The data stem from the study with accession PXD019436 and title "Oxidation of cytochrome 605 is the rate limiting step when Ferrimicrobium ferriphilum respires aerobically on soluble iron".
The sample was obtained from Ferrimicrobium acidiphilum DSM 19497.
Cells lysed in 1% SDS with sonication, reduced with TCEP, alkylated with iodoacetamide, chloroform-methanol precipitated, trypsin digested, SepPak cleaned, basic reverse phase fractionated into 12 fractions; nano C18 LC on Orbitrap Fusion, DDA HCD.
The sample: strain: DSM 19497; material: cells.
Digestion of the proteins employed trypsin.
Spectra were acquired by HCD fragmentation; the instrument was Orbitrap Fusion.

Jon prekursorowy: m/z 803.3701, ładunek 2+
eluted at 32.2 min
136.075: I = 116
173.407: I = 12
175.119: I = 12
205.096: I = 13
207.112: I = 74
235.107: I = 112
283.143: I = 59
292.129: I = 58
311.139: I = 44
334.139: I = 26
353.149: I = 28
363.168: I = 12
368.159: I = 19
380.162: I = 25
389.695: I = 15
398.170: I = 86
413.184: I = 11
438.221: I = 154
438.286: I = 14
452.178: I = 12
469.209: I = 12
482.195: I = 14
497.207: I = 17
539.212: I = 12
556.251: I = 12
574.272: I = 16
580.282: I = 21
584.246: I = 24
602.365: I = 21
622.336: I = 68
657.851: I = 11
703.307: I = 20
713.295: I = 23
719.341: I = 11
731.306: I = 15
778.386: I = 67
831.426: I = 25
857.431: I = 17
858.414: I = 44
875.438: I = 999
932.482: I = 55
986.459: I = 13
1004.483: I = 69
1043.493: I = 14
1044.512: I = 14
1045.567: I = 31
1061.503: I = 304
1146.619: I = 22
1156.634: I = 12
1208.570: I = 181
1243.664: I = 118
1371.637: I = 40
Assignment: SFYFGEPPTNYQR
Confidence: secure
Monoisotopic mass: 1604.7260 Da | Mass error: -0.2 ppm | Intensity explained: 81% | Organism: Ferrimicrobium acidiphilum | Precursor neutral mass: 1604.726 Da | Residues whose order the peaks leave open: S1-F2, P8-T9, N10-Q12
Peak identities: Imm-Y 136.075 | y(1) 175.119 | internal FG 205.096 | a(2) 207.112 | b(2) 235.107 | internal FY-CO 283.143 | internal FY 311.139 | internal FGE 334.139 | internal YFG 368.159 | b(3)-H2O 380.162 | y(6)++ 389.695 | b(3) 398.170 | y(7)++ 438.221 | internal YFGE 497.207 | y(4) 580.282 | b(5)-H2O 584.246 | a(6) 703.307 | b(6)-H2O 713.295 | b(6) 731.306 | y(6) 778.386 | y(7)-H2O 857.431 | y(7)-NH3 858.414 | y(7) 875.438 | y(8)-H2O 986.459 | y(8) 1004.483 | y(9)-H2O 1043.493 | y(9) 1061.503 | y(10) 1208.570 | y(11) 1371.637
Likely interfering peptide: SFGAPTITNDGVSIAR, charge 2, m/z 803.41; its peaks: b(3) 292.129 | b(4) 363.168 | y(6) 602.365 | y(9) 932.482 | y(10) 1045.567 | y(11) 1146.619 | y(12) 1243.664